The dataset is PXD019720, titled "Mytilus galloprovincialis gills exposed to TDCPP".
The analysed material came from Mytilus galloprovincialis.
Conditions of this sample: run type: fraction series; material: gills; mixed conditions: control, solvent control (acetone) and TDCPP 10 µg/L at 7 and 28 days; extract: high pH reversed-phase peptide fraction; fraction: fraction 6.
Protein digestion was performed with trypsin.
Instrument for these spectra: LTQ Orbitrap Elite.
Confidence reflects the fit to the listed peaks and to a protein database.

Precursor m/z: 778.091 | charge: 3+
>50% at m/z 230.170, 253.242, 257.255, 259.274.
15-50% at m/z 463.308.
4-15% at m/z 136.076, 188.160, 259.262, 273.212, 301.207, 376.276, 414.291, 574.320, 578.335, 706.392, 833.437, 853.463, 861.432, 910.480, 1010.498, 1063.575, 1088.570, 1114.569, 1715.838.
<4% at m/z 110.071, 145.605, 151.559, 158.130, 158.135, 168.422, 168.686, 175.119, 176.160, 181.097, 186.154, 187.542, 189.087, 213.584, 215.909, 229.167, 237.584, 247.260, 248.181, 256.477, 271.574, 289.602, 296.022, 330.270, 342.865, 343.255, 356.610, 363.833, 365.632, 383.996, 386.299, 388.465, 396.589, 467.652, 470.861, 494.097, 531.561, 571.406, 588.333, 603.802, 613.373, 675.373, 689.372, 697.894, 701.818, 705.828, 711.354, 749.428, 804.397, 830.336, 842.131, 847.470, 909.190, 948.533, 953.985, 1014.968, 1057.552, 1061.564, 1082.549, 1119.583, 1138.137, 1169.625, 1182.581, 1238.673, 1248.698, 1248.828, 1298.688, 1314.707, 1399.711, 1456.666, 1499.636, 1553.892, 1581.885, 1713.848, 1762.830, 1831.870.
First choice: [TMT6plex]-ALC[Carbamidomethyl]TGEK[TMT6plex]GFGFQDSK[TMT6plex] (99%)
PTMs: a TMT 6/10/11-plex tag on the N-terminus, carbamidomethylation on C3, a TMT 6/10/11-plex tag on K7 and a TMT 6/10/11-plex tag on K15
Elemental formula: C95[13C]12H169N22[15N]3O30S
Calculated mass: 2331.2502 Da
Backbone bonds with an ion: 13 of 14
Species: Mytilus galloprovincialis
Residues whose order the peaks leave open: G5-E6
Explained peaks:
376.276 → y1 +K[TMT6plex]
463.308 → y2 +S
578.335 → y3 +D
706.392 → y4 +Q
853.463 → y5 +F
910.480 → y6 +G
1057.552 → y7 +F
1114.569 → y8 +G
301.207 → b1 +[TMT6plex]-A
414.291 → b2 +L
574.320 → b3 +C[Carbamidomethyl]
675.373 → b4 +T
861.432 → b6 +GE
689.372 → y4-NH3
273.212 → a1
386.299 → a2
833.437 → a6
230.170 → cleaved tag